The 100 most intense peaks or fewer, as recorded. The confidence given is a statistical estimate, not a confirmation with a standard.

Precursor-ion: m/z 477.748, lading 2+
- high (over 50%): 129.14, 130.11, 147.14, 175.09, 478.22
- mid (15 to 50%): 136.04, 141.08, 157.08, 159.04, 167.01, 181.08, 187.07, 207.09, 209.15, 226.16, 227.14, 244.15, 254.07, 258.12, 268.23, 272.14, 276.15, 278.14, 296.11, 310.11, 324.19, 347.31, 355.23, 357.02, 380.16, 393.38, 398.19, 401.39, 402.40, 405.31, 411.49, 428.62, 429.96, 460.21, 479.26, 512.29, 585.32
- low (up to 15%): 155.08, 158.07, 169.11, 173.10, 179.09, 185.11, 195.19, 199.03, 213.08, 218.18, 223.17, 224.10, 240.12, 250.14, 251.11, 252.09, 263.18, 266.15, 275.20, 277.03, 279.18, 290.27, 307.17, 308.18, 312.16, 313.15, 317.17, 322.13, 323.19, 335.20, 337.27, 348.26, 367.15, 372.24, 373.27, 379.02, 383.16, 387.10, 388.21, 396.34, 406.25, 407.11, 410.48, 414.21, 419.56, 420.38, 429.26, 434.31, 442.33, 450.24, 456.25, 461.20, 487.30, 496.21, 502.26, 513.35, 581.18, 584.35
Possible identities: unknown
Observed mass: 953.481 Da

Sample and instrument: Derived from Mus musculus. Analysis was carried out on Orbitrap Fusion Lumos. Low-resolution MS/MS; allow 0.5 m/z on fragment masses.